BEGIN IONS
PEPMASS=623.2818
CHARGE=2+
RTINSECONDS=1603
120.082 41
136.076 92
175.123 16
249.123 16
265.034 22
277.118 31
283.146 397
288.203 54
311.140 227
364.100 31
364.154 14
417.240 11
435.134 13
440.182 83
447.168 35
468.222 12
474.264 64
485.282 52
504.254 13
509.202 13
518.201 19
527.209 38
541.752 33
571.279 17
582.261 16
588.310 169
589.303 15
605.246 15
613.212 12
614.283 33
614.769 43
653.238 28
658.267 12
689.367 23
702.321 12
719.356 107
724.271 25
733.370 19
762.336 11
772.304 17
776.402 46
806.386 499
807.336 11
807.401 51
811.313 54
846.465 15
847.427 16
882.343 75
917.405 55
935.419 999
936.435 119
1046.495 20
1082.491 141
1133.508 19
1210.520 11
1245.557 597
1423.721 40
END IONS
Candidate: YFESMNGEIR
Match confidence: very high, 99%
Modifications: none; Precursor mass error: -0.4 ppm; Share of listed intensity explained: 87%; Bond coverage: 9 of 9; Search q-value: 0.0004; Protein: Carbamoyl phosphate synthase arginine-specific large chain (Tb05.6E7.720, Q57U86); Location: 80-89; Measured neutral mass: 1244.549 Da
Fragment assignments: 120.082 [imm(F)], 136.076 [imm(Y)], 175.123 [y1+], 249.123 [int(FE-CO)], 277.118 [int(FE)], 283.146 [a2+], 288.203 [y2+], 311.140 [b2+], 364.154 [int(FES)], 417.240 [y3+], 440.182 [b3+], 468.222 [y8++], 474.264 [y4+], 509.202 [b4-H2O+], 527.209 [b4+], 541.752 [y9++], 571.279 [y5-NH3+], 588.310 [y5+], 614.283 [parent-H2O++], 614.769 [parent-NH3++], 658.267 [b5+], 702.321 [y6-NH3+], 719.356 [y6+], 772.304 [b6+], 806.386 [y7+], 807.401 [y7+ M+1], 811.313 [b7-H2O+], 917.405 [y8-H2O+], 935.419 [y8+], 936.435 [y8+ M+1], 1082.491 [y9+], 1245.557 [parent+]

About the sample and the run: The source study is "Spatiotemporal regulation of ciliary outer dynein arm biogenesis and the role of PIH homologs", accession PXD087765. The sample was taken from Trypanosoma brucei. The study examines how PIH proteins, acting as cytoplasmic assembly factors, contribute to outer dynein arm assembly in Trypanosoma brucei. Proximity labelling (BioID) of four PIH proteins was performed, and cytosolic outer dynein arm complexes were pulled down via YFP-tagged intermediate chain IC1 from wild-type and PIH1D1 RNAi-depleted cells (72 h induction) to identify interactors. YFP-IC1 captured on GFP-Trap beads (BioID2 baits on streptavidin beads); on-bead TCEP reduction, MMTS alkylation, overnight trypsin digestion, desalting; LC-MS/MS on TripleTOF 5600. The sample: genotype: PIH1D1 RNAi knockdown. Proteolytic enzyme: trypsin. Note that the instrument was TripleTOF 5600.